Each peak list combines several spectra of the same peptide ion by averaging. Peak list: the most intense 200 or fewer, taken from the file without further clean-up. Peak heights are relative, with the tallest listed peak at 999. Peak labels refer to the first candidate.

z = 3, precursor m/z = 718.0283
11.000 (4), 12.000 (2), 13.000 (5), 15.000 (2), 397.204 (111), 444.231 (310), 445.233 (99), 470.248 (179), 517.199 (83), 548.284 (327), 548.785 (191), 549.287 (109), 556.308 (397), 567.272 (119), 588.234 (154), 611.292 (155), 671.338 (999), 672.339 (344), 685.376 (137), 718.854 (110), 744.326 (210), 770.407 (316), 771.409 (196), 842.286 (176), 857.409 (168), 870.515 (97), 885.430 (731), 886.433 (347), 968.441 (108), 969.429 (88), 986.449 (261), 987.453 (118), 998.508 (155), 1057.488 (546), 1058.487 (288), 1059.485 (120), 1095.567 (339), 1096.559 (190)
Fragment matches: y6 (556.308); y7 (671.338); y8 (770.407); y9 (885.430); y10 (998.508); y11 (1095.567); y11++ (548.284); b5 (470.248); b7 (744.326); b8 (857.409); b9 (986.449); b10 (1057.488); b6-NH3 (567.272); b9-H2O (968.441); b9-NH3 (969.429); int APLD (397.204); int NC(cam)LE (517.199); y11++ isotope (548.785); y11++ 2nd isotope (549.287); y7 isotope (672.339); y8 isotope (771.409); y9 isotope (886.433); b9 isotope (987.453); b10 isotope (1058.487); b10 2nd isotope (1059.485); y11 isotope (1096.559)
Ranked matches:
* EGVALNC(cam)LEAPLDVDIPGGGR (confidence 0.99)
PTMs: carbamidomethylation on C7
Formula: C91H150N26O32S
Calculated mass: 2151.0630 Da
Bonds covered: 10 of 20
Order taken from the database: E1-L5, N6-C7, I16-R21

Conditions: Sample source (organism): Zea mays. The peptide ions were fragmented by CID.